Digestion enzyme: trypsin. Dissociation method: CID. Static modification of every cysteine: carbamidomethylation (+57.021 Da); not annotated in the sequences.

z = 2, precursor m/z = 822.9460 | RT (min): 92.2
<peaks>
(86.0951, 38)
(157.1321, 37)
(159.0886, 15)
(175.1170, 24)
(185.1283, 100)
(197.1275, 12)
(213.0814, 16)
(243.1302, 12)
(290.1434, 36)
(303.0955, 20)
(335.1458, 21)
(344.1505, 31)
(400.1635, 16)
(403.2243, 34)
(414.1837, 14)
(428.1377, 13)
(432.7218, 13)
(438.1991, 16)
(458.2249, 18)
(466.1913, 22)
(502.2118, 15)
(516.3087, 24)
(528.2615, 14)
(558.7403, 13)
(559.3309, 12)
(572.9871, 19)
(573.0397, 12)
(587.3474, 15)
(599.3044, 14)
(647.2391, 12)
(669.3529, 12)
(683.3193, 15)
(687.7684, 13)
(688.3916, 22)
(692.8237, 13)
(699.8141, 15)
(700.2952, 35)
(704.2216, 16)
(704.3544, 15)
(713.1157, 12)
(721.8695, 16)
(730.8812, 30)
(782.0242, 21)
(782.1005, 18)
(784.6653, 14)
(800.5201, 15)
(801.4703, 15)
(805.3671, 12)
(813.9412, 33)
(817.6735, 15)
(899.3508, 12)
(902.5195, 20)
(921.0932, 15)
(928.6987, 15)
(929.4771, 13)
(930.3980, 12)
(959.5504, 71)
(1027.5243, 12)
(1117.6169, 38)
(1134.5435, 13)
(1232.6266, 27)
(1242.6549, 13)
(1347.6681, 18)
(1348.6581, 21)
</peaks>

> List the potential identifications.
AILDDGTGTLTAILDR
Confidence: 99%

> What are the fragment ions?
185.1283 [b2] | 959.5504 [y9] | 1117.6169 [y11] | 86.0951 [imm(L/I)] | 157.1321 [a2] | 290.1434 [y2] | 403.2243 [y3] | 813.9412 [prec-H2O++] | 730.8812 [y14++] | 1232.6266 [y12] | 516.3087 [y4] | 175.1170 [y1] | 688.3916 [y6] | 902.5195 [y8] | 1347.6681 [y13] | 721.8695 [y14-H2O++] | 801.4703 [y7] | 587.3474 [y5] | 528.2615 [b5] | 1242.6549 [b13]

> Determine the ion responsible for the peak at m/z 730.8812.
m/z 730.8812 is y14++: the last 14 residues (LDDGTGTLTAILDR), charge 2+.

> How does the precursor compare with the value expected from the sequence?
The calculated m/z comes out at 822.9438, for an error of +2.7 ppm.

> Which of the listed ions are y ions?
y1, y2, y3, y4, y5, y6, y7, y8, y9, y11, y12, y13 and y14.